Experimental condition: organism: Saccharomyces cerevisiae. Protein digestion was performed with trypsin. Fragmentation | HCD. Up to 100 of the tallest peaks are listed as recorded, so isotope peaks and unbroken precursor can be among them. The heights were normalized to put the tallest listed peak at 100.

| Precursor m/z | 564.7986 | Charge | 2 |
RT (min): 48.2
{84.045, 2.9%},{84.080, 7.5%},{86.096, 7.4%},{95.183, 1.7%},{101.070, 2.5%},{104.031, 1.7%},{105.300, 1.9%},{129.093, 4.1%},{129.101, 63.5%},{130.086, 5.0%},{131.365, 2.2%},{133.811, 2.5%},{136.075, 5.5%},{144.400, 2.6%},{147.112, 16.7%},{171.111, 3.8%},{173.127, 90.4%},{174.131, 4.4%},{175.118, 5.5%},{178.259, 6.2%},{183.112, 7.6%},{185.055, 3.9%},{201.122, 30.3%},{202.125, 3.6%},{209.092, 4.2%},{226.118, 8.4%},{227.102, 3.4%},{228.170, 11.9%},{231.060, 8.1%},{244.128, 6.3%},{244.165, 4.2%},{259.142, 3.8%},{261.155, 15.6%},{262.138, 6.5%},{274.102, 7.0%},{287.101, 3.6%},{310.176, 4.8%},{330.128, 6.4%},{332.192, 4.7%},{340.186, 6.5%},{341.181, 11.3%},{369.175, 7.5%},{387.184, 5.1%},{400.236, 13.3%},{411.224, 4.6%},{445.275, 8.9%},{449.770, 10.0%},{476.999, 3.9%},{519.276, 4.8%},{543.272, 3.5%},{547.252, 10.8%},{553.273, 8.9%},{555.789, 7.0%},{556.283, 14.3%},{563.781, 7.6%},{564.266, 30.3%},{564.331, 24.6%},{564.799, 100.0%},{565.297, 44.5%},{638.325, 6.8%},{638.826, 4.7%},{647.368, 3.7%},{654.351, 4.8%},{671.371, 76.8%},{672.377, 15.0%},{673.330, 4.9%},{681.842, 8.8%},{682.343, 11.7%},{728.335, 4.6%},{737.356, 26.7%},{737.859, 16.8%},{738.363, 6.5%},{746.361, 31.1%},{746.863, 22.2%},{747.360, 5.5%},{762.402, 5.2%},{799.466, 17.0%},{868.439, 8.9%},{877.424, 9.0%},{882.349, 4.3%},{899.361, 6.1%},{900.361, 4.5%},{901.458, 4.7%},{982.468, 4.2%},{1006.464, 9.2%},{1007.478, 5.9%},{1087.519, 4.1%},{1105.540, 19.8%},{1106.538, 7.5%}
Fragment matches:
y1 +K	147.112
y2 +N	261.155
y3 +A	332.192
y4 +L	445.275
y6 +PE	671.371
y7 +K	799.466
y7(2+)	400.236
y8(2+) +V	449.770
b2 +DD	231.060
b3 +V	330.128
b8	868.439
y1-H2O	129.101
y1-NH3	130.086
y2-NH3	244.128
p-H2O(2+)	555.789
p-NH3(2+)	556.283
p(2+)	564.799
PEL internal	340.186
PELA internal	411.224
immonium E-H2O	84.045
immonium K-NH3	84.080
immonium L/I	86.096
p(2+) isotope	565.297
y6 isotope	672.377
Putative peptide: DDVKPELANK, 99%
Chemical formula: C48H81N13O18
Precursor neutral mass: 1127.583 Da
Residues the ladder does not order: P5-E6
Looks chimeric with: TVESGIVEDDKKEDK, 3+, precursor 564.62. Ions: b2 201.122, y2 262.138, y4 519.276, y5 647.368, y6 762.402, y7 877.424, y8 1006.464, y9 1105.540